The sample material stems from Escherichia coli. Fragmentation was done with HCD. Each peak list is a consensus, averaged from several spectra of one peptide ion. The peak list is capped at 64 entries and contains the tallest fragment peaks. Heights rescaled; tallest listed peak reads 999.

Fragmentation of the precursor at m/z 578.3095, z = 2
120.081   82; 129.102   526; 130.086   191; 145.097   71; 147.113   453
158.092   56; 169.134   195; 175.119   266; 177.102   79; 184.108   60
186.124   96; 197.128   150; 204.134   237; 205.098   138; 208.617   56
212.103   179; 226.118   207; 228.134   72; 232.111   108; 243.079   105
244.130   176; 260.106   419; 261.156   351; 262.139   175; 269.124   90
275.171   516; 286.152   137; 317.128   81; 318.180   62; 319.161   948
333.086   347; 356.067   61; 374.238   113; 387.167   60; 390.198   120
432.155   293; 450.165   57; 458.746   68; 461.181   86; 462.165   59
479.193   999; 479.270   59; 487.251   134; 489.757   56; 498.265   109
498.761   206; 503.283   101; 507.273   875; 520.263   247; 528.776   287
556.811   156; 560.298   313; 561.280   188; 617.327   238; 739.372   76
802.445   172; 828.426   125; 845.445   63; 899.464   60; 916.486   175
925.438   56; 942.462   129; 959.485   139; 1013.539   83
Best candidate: (+43.01)-VPNGKNLDAGK
Confidence: 0.95
Mods: carbamylation on the N-terminus | Theoretical neutral mass: 1154.6044 Da | Bond coverage: 9 of 10 | Protein: Dihydrolipoyl dehydrogenase (lpdA, P0A9P0) | Residues: 274-284 | Organism: Escherichia coli | Order taken from the database: G4-K5
Annotation: {"y1-H2O": 129.10, "y1-NH3": 130.09, "y1": 147.11, "y2-H2O": 186.12, "y2": 204.13, "internal PNG": 269.12, "y3": 275.17, "y4": 390.20, "y9 2+": 458.75, "y10-H2O 2+": 498.27, "y10-NH3 2+": 498.76, "y5": 503.28, "y10 2+": 507.27, "y6": 617.33, "y8": 802.45, "y9-NH3": 899.46, "y9": 916.49, "y10": 1013.54}